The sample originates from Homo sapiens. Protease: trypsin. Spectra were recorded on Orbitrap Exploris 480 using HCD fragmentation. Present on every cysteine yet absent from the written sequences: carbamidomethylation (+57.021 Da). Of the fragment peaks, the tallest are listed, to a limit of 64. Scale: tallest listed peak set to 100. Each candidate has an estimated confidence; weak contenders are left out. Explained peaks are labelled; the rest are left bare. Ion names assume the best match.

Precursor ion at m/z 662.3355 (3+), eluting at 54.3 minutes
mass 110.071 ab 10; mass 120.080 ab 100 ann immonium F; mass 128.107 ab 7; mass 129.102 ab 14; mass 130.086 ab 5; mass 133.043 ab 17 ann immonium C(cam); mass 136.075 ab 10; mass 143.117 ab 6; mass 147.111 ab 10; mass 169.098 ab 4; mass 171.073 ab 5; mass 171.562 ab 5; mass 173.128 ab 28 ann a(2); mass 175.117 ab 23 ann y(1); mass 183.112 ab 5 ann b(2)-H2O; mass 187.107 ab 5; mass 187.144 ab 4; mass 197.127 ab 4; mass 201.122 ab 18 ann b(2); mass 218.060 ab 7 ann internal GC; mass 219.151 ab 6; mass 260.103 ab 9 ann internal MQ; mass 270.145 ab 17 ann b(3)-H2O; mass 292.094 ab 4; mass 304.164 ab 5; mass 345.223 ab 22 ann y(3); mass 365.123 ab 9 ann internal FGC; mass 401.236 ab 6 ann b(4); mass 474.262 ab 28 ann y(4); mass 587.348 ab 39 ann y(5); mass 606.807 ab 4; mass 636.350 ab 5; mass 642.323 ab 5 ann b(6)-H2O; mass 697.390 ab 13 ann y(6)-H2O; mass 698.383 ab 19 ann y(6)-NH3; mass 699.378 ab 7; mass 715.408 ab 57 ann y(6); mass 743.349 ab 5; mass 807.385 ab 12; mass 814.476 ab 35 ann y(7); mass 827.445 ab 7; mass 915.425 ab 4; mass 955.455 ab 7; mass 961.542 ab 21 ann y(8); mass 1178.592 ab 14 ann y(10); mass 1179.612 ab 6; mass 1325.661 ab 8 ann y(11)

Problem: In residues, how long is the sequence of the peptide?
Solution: 17 amino acid residues.

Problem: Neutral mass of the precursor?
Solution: Applying (m/z − 1.00728) × 3 yields 1983.985 Da.

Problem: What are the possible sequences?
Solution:
- VTSIMQFGCFVQLEGLR 99%

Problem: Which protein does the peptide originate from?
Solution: ATP-dependent RNA helicase DHX8 (DHX8, Q14562), residues 272 to 288.

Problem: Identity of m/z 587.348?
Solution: The peak at m/z 587.348 comes from y(5), that is, the last 5 residues (LEGLR), charge 1+.